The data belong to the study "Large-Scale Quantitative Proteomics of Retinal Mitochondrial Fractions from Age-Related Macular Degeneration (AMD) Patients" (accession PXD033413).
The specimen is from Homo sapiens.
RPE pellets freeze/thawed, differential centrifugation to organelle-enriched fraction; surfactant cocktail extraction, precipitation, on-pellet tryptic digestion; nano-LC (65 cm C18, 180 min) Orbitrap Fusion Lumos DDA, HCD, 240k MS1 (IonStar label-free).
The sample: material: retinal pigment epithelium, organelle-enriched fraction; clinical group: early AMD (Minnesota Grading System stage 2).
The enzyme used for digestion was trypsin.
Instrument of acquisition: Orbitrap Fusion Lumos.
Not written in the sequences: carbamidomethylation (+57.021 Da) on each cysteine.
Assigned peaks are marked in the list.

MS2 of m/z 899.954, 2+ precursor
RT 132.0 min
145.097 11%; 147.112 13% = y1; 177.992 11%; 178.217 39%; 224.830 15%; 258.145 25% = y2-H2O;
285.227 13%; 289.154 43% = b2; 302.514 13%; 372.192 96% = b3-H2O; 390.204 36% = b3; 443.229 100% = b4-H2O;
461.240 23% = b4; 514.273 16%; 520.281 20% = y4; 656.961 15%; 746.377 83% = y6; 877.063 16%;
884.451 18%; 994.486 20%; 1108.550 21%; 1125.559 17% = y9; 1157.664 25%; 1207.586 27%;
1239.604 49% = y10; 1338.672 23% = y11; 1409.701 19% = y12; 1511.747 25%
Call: (fo)-FLTAVNLEHPEMLEK
Assignment confidence: 90%
Mods: formylation on the N-terminus
Calculated monoisotopic mass: 1797.8971 Da
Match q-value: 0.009
Species: Homo sapiens